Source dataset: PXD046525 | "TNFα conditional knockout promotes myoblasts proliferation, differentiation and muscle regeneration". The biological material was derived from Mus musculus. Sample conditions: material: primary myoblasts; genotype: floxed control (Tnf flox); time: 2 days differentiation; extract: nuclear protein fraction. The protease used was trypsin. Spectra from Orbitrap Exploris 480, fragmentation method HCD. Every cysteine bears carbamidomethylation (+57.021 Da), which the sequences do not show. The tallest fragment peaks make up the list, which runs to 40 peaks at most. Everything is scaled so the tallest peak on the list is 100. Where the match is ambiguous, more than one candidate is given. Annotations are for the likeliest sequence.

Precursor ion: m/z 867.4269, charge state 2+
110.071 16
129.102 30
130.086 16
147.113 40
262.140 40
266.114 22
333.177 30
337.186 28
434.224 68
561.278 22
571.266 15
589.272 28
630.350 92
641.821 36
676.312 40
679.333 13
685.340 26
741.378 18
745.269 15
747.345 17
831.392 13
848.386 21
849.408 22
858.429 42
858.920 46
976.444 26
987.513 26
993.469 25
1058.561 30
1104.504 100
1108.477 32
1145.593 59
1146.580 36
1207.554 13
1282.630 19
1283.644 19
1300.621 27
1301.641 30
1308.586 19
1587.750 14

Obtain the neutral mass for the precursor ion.
1732.839 Da, which is the difference m/z − 1.00728 multiplied by 2.

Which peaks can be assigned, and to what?
147.113 [y1]; 262.140 [y2]; 333.177 [y3]; 434.224 [y4]; 630.350 [y6]; 987.513 [y9]; 1058.561 [y10]; 1145.593 [y11]; 1282.630 [y12]; 641.821 [y12++]; 685.340 [y13++]; 266.114 [b3]; 589.272 [b6]; 676.312 [b7]; 747.345 [b8]; 848.386 [b9]; 976.444 [b10]; 1104.504 [b11]; 1300.621 [b13]; 1587.750 [b16]; 129.102 [y1-H2O]; 130.086 [y1-NH3]; 741.378 [y7-NH3]; 571.266 [b6-H2O]; 561.278 [a6]; 858.429 [prec-H2O++]; 858.920 [prec-NH3++]; 110.071 [Imm-H]; 1283.644 [y12 isotope]

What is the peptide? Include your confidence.
[-17.0265]-QGPVSHSATQQPVTADK
Certainty: 99%

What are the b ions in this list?
b3, b6, b7, b8, b9, b10, b11, b13 and b16.